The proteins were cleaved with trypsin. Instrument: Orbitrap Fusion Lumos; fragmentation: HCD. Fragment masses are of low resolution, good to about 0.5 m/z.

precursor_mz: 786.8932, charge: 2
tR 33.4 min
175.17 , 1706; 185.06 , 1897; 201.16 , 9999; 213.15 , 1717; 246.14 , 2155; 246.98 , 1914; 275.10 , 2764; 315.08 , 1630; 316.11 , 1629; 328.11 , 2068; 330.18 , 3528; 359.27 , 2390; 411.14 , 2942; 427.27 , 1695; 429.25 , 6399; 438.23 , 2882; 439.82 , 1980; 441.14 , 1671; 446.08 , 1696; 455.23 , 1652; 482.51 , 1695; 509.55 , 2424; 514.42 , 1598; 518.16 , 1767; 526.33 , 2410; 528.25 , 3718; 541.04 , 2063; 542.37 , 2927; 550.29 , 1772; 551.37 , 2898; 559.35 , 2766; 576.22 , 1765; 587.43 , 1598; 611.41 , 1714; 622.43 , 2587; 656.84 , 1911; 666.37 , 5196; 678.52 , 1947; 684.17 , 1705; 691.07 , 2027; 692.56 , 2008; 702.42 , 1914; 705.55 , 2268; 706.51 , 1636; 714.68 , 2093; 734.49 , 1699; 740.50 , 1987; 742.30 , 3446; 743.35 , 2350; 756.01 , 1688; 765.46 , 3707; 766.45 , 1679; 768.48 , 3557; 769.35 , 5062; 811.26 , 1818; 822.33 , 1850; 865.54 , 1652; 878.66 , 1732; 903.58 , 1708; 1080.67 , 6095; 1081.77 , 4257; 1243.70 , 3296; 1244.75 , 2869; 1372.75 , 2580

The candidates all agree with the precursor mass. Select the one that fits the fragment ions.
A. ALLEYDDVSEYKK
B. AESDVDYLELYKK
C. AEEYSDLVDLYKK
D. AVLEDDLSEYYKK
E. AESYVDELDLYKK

It's C: AEEYSDLVDLYKK. Matched b and y ions stand at 5 for A, 5 for B, 14 for C, 4 for D and 8 for E.

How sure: firm
Ions assigned: 201.16 b2, 1080.67 y9, 666.37 y5, 1081.77 y9 isotope, 765.46 y6, 330.18 b3, 1243.70 y10, 551.37 y4, 438.23 y3, 1244.75 y10 isotope, 275.10 y2, 622.43 y10++, 1372.75 y11, 541.04 y9++, 439.82 y7++, 878.66 y7, 766.45 y6 isotope